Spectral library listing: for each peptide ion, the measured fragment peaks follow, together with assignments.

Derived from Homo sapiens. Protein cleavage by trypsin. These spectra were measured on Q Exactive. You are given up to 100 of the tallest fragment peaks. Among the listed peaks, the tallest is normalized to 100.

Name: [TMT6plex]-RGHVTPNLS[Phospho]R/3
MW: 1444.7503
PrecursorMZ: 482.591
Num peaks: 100
110.07 48 imm. H
112.09 13 imm. R-NH3
113.07 5
115.09 9
139.09 3
158.09 13 y1-NH3+
167.08 6
167.09 6 GH-CO internal
175.12 15 y1+
176.16 5
182.09 4
184.11 7 PN-CO internal
188.16 3
193.64 9 b1++
195.09 6 GH internal
199.12 4
200.14 3
208.15 13
209.14 4 HV-CO internal
210.09 4
212.10 25 PN internal
222.15 5 b2++
227.11 6
230.17 16 tag ion
237.13 4 HV internal
244.14 10 y2-H3PO4+
248.18 9
255.11 9
255.67 7
259.66 5
267.67 4
268.17 53
269.67 4
276.15 4
276.68 33
280.13 3
282.17 31 b3-NH3++
284.66 13 y5-H3PO4++
290.68 27 b3++
297.16 6
297.19 5
305.21 4
307.18 4
317.70 12
325.19 6 PNL internal
326.22 43
331.70 3 b4-NH3++
339.72 4
340.20 8
340.22 10 b4++
344.25 11
354.73 3
357.22 13 y3-H3PO4+
368.72 11
368.74 4
369.24 8
373.22 7
376.74 9
377.18 5
381.73 13 b5-H2O++
382.22 6 b5-NH3++
383.26 3
386.27 8 b1+
390.74 13 b5++
394.21 10
398.27 4
411.24 8
417.25 4
426.27 33 b2-NH3+
437.21 4
443.29 11 b2+
444.26 3
449.93 24 prec-H3PO4+++
454.24 16
471.27 30 y4-H3PO4+
496.28 13 b7++
508.29 4
519.33 6
534.27 4
535.33 26
551.29 13
552.36 12 a3+
563.32 61 b3-NH3+
568.32 100 y5-H3PO4+
580.35 22 b3+
586.82 3
595.33 7
625.34 22
634.40 4
651.43 8 a4+
652.34 4
662.39 8 b4-NH3+
669.37 24 y6-H3PO4+
679.42 4 b4+
752.47 4 a5+
762.46 4 b5-H2O+
768.43 12 y7-H3PO4+
780.47 4 b5+
905.50 4 y8-H3PO4+
962.52 3 y9-H3PO4+
Confidence: 99%

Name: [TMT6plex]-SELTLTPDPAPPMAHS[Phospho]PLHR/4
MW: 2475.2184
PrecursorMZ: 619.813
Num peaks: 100
110.07 29 imm. H
112.09 5 imm. R-NH3
136.08 3
141.10 32 PA-CO internal
152.11 7
153.10 9
167.08 5
167.12 4 PP-CO internal
169.10 20 PA internal
175.12 31 y1+
176.16 8
185.09 30 PD-CO internal
187.14 5 LT-CO internal
188.16 4
195.08 5
195.11 5 PP internal
201.11 7 PM-CO internal
208.11 3
213.09 54 PD internal
215.14 7 LT internal
229.10 8 PM internal
230.17 29 tag ion
248.18 4
252.14 6
266.11 8
266.15 3 PAP internal
278.12 4
284.12 6 DPA internal
289.21 7 a1+
295.15 4 y2-NH3+
300.14 7 PMA internal
308.14 4
310.14 12 PDP internal
312.18 13 y2+
314.13 4 TPD internal
317.20 15 b1+
321.69 5
326.15 9 PPM internal
353.18 4
364.70 7 y6-H3PO4++
369.20 4
376.28 10
381.18 7 PDPA internal
397.19 15 APPM internal
400.22 5 y7-H3PO4++
409.20 3
418.25 17 a2+
437.20 3 PMAH internal
437.76 4
446.24 79 b2+
462.28 3
463.28 6
465.74 4 y8-H3PO4++
477.32 4
505.29 4 y4-NH3+
506.22 4 y8-NH3++
506.26 4
514.27 20 y9-H3PO4++
522.31 53 y4+
523.27 4
531.33 18 a3+
534.25 7 PPMAH internal
553.79 4
554.28 5
559.33 60 b3+
562.79 46 y10-H3PO4++
571.80 15
577.32 3
591.34 16 y5-H3PO4+
603.27 12 y10-NH3++
609.35 5
611.78 11 y10++
616.35 22
616.39 4
632.38 16 a4+
642.37 68 b4-H2O+
660.38 100 b4+
715.36 3
728.39 23 y6-H3PO4+
745.46 11 a5+
746.40 4
755.45 14 b5-H2O+
773.46 31 b5+
799.43 15 y7-H3PO4+
817.44 3
830.48 5
853.42 3
856.50 5 b6-H2O+
874.51 10 b6+
930.47 13 y8-H3PO4+
950.47 5
958.47 4
967.49 3
985.51 3
1010.50 3
1027.52 25 y9-H3PO4+
1045.54 8
1107.56 4
1124.58 25 y10-H3PO4+
1142.59 10
Confidence: 99%

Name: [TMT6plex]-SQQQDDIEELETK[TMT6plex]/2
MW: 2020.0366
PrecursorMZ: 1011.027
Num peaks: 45
115.36 6
122.22 5
155.08 12
167.19 5
173.15 9
175.12 6
175.16 6
211.01 6
212.10 7
230.17 100 tag ion
238.72 5
249.38 5
263.08 5
285.23 5
289.21 9 a1+
301.24 11
317.20 20 b1+
329.24 6
345.19 7
376.28 45 y1+
417.27 7 a2+
445.26 15 b2+
460.22 6
477.24 5
477.32 32 y2+
507.31 7
545.32 9 a3+
573.32 13 b3+
602.33 23
606.37 15 y3+
673.37 26
708.42 5
719.45 16 y4+
744.41 18
799.38 6 b5-NH3+
816.40 18 b5+
848.49 13 y5+
931.43 48 b6+
1002.50 7
1173.57 9 b8+
1274.60 7 a9+
1285.58 7 b9-NH3+
1302.60 9 b9+
1397.69 7
1803.28 8
Confidence: 99%

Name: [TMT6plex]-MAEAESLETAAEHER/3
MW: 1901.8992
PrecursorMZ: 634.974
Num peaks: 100
110.07 43 imm. H
112.09 5 imm. R-NH3
116.07 8
120.08 11
124.04 5
136.08 13
145.10 9 TA-CO internal
158.09 12 y1-NH3+
159.08 5
167.08 4
171.08 11
173.09 8 TA internal
173.13 20 SL-CO internal
175.12 55 y1+
176.16 5
181.06 6
183.11 5 SL-H2O internal
185.09 5
187.07 6
189.09 13 ES-CO internal
195.08 5
199.07 11 ES-H2O internal
201.09 10 AE internal
201.12 12 SL internal
205.08 16
210.02 12
211.01 7
213.09 11
215.14 6 LE-CO internal
217.08 23 ES internal
221.10 6
230.07 7
230.17 41 tag ion
239.11 7 EH-CO internal
243.13 17 LE internal
249.10 16 EH-H2O internal
267.11 19 EH internal
270.11 6
284.12 6
287.13 6 y2-NH3+
288.20 4
291.11 8
301.10 6
304.16 15 y2+
315.26 5
333.21 8 a1+
338.14 4 AEH internal
343.25 11
344.63 8
361.21 21 b1+
376.27 11
381.19 8
404.25 8 a2+
424.19 12 y3-NH3+
432.25 36 b2+
433.30 5
441.22 34 y3+
471.31 11
510.23 8
533.30 12 a3+
551.19 8
552.25 5 y4-H2O+
560.29 5
561.29 100 b3+
561.33 5
570.26 15 y4+
586.34 34
587.34 35
604.33 11 a4+
614.31 8 b4-H2O+
632.33 79 b4+
632.38 6
639.27 7
641.30 31 y5+
658.40 5
660.25 5
688.25 5
695.31 5 y6-NH3+
712.33 29 y6+
717.38 17
718.38 24
733.37 18 a5+
759.29 5
761.37 85 b5+
787.44 5
796.35 7 y7-NH3+
813.38 39 y7+
818.43 7
819.43 16
820.40 16 a6+
830.39 61 b6-H2O+
846.42 21
847.42 45
848.40 62 b6+
918.50 5
924.41 13 y8-H2O+
942.43 25 y8+
943.47 5 b7-H2O+
961.48 6 b7+
1055.51 5 y9+
Confidence: 99%